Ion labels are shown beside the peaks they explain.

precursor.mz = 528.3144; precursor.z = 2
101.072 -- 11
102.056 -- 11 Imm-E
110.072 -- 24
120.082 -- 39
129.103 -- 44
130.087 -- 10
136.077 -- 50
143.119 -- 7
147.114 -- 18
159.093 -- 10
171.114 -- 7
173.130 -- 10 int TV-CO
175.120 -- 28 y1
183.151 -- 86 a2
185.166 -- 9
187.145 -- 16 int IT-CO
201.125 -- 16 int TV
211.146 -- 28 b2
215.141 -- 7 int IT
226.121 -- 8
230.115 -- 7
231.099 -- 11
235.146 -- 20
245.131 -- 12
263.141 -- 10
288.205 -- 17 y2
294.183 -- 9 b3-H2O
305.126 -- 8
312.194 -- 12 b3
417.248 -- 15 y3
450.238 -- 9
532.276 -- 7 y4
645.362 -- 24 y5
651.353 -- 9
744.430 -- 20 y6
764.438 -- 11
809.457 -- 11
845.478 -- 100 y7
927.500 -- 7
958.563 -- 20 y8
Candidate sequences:
#1 PITVIDEIR [almost certain]
Modified residues: none | Theoretical neutral mass: 1054.6023 Da | Explained intensity: 55% | Bonds covered: 8 of 8 | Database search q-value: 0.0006 | Protein: Complement factor B (CFB, P00751) | Position in protein: 398-406 | Taxon: Homo sapiens | Precursor neutral mass: 1054.614 Da | Cleavage: one end was not made by the enzyme | Order not shown by the fragments: none

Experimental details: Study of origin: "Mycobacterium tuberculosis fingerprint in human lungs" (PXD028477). The study's record names Homo sapiens and Mycobacterium tuberculosis H37Rv. Conditions of this sample: material: exhaled breath condensate; extract: total protein, trypsin digest. Protein cleavage by trypsin. Instrument used: Q Exactive HF-X.